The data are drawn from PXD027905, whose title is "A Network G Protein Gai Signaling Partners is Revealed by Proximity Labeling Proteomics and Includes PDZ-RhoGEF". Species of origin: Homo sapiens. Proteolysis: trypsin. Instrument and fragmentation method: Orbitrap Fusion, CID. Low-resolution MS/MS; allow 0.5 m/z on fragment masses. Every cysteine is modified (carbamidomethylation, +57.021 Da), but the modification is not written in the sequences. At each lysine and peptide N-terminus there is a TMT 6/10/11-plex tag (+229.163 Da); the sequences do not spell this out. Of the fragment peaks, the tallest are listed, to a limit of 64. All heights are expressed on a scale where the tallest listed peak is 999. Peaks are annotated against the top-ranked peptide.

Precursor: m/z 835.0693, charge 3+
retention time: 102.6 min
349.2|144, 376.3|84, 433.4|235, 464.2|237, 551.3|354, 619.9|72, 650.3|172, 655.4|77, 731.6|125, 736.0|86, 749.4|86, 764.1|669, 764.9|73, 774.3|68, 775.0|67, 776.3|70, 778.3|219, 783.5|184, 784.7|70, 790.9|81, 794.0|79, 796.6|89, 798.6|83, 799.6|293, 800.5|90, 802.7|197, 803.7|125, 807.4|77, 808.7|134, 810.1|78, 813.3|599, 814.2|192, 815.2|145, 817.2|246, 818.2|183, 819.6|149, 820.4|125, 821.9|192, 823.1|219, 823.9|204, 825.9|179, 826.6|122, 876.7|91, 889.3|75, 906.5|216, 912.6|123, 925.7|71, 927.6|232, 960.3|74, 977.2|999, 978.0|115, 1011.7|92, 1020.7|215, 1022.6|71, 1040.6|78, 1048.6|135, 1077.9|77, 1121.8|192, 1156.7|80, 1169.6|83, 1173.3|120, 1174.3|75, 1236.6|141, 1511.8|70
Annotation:
mz,ion
349.2,y3 +SSR
464.2,y4 +D
551.3,y5 +S
650.3,y6 +V
778.3,y7 +Q
906.5,y8 +Q
1048.6,y10 +AA
796.6,y15++
749.4,b5
912.6,b6 +Y
1169.6,b8 +EQ
764.1,b12++
799.6,b13++ +A
927.6,b15++ +QQ
977.2,b16++ +V
1020.7,b17++ +S
1077.9,b18++ +D
1121.8,b19++ +S
655.4,b10-H2O++
1011.7,b17-H2O++
Plausible peptides:
1. M(ox)LSTAYEQSAQAAQQVSDSSR [0.99]
PTMs: oxidation on M1
Molecular formula: C99[13C]4H168N29[15N]O40S
Theoretical neutral mass: 2502.1859 Da
Precursor error: +0.1 ppm
Explained intensity: 45%
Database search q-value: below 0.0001
Protein match: Laminin subunit beta-3 (LAMB3, Q13751)
Observed mass: 2502.186 Da
Stretches of unproven order: M1-A5, E7-Q8, S9-Q11, S20-R21